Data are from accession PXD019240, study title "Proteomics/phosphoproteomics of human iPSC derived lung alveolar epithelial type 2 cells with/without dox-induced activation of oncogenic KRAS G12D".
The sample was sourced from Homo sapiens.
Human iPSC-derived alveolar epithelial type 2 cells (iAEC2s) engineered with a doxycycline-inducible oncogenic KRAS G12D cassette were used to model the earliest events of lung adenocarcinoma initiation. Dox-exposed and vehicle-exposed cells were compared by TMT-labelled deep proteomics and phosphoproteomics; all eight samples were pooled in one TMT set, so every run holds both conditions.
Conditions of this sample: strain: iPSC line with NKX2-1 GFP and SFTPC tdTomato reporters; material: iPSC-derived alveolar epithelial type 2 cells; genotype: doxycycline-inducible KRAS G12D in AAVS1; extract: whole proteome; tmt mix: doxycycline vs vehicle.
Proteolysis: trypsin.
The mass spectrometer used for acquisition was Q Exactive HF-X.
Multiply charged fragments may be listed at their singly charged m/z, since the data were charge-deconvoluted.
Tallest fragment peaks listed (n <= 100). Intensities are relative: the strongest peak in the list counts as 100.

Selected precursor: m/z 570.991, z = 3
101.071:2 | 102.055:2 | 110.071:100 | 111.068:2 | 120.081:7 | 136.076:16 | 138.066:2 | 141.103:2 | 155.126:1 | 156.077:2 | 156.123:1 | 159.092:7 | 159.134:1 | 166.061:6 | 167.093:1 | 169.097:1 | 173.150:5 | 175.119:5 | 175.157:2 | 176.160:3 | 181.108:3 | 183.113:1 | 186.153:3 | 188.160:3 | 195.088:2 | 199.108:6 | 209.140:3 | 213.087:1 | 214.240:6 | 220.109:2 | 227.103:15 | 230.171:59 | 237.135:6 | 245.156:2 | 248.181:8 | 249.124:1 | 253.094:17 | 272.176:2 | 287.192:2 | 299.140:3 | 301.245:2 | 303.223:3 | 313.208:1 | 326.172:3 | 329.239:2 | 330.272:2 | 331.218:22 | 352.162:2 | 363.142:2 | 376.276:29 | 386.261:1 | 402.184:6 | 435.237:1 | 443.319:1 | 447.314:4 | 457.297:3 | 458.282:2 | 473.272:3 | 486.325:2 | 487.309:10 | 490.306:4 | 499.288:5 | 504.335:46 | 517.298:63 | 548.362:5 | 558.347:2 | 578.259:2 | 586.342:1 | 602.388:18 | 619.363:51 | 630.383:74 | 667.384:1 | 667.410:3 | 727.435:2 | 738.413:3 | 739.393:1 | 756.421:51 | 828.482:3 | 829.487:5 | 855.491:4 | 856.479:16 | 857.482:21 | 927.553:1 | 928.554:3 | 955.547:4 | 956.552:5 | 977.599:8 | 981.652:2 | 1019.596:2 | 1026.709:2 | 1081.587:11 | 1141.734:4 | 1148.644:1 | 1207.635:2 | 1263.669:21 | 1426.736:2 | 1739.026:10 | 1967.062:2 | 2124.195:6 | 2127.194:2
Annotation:
110.071  immonium H
630.383  b3
517.298  b2
230.171  cleaved tag
619.363  y3
756.421  y4
504.335  y2
376.276  y1
331.218  b1
602.388  a3
253.094  internal-HD
856.479  b5
227.103  internal-PE
1081.587  y7
487.309  y2-NH3
159.092  immonium W
237.135  internal-VH
199.108  internal-PE-CO
499.288  b2-H2O
855.491  y5
955.547  b6
303.223  a1
326.172  internal-PEV
738.413  y4-H2O
209.140  internal-VH-CO
828.482  a5
578.259  internal-PEVHD
352.162  internal-VHD
1207.635  b8
486.325  y2-H2O
101.071  immonium Q
727.435  b4
102.055  immonium E
739.393  y4-NH3
927.553  a6
Proposed sequence: [+229.1629]-TWIPEVHDQK[+229.1629] 99%
Modifications: a TMT 6/10/11-plex tag on the N-terminus and a TMT 6/10/11-plex tag on K10; Molecular formula: C73[13C]8H125N17[15N]2O21; Calculated mass: 1709.9507 Da; Intensity explained: 73%; Source protein: ATP-dependent RNA helicase DDX24 (DDX24, Q9GZR7); Taxon: Homo sapiens; Order not fixed by the main ion series: none